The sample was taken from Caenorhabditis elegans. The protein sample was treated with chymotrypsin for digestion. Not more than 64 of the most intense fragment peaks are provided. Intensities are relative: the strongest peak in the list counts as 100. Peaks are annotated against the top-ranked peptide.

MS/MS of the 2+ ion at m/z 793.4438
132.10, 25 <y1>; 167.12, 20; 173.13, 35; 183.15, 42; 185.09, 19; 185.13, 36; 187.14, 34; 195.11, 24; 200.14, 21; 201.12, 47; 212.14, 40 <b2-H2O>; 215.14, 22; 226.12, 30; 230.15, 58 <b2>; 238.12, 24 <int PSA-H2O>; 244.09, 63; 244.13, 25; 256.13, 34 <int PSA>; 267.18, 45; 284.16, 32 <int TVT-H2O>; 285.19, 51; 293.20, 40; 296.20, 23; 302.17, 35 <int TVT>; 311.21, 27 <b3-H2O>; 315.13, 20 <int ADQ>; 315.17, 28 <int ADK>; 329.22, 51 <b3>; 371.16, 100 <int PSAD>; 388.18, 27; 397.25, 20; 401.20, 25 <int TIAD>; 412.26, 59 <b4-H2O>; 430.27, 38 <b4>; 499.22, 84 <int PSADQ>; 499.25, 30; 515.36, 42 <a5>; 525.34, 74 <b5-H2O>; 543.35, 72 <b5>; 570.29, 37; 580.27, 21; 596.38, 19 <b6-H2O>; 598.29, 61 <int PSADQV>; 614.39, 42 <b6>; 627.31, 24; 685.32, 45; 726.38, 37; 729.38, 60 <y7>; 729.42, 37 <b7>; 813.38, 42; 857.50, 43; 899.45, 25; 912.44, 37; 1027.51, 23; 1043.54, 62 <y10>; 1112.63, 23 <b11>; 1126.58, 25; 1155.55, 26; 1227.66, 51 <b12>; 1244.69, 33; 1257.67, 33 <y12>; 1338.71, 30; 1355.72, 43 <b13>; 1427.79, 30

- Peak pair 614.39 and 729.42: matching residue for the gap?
  A residue mass of 115.03, that of aspartate (D), matches the observed gap of 115.03.

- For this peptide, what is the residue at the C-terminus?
  The residue is leucine or isoleucine (L/I).

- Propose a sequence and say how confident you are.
  KTVTIADKPSADQVL (98%)

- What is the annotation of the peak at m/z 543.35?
  m/z 543.35 represents b5, namely the first 5 residues (KTVTI), charge 1+.